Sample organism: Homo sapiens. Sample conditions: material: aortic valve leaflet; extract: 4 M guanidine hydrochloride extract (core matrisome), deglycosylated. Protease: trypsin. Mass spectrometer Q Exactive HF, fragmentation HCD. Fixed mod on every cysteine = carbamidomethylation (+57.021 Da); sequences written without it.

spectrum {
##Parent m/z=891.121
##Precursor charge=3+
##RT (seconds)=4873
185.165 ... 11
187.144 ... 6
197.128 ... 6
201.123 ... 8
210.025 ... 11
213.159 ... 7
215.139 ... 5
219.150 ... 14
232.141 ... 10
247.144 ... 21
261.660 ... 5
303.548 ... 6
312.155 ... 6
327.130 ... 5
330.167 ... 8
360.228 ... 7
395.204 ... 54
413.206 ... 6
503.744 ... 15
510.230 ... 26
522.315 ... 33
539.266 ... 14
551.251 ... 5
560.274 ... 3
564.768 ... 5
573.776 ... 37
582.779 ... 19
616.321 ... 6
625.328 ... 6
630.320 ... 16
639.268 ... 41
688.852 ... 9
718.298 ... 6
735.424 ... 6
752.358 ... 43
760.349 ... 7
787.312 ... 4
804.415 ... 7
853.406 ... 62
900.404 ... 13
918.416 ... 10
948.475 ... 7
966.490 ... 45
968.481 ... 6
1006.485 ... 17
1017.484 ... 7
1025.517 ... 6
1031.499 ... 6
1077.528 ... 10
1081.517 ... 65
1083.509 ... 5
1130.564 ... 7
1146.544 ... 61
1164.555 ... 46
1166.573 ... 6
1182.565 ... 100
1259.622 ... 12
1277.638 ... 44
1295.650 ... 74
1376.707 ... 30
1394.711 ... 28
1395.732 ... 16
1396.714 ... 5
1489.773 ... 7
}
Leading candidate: VFLKGGSDSDASLVITDLTLEDYGR (99%)
Modified residues: none
Theoretical neutral mass: 2670.3388 Da
Protein match: Hyaluronan and proteoglycan link protein 1 (HAPLN1, P10915)
Location: 112-136
Residues whose order the peaks leave open: V1-F2, K4-D10, G24-R25
Peaks accounted for: 1182.565: y10; 1295.650: y11; 1081.517: y9; 853.406: y7; 1146.544: b12-H2O; 395.204: y3; 1164.555: b12; 966.490: y8; 1277.638: b13; 752.358: y6; 639.268: y5; 573.776: b12-H2O^2; 1376.707: b14; 1394.711: y12; 510.230: y4; 247.144: b2; 582.779: b12^2; 1006.485: b10; 630.320: b13-H2O^2; 503.744: b10^2; 539.266: b11^2; 219.150: a2; 1259.622: b13-H2O; 185.165: internal-LV-CO; 1077.528: b11; 232.141: y2; 688.852: b14^2; 330.167: internal-ITD; 201.123: internal-SL; 1130.564: b22-NH3^2; 213.159: internal-LV; 948.475: y8-H2O; 360.228: b3; 312.155: internal-ITD-H2O; 187.144: internal-IT-CO; 197.128: internal-IT-H2O; 1083.509: y21-H2O^2; 215.139: internal-IT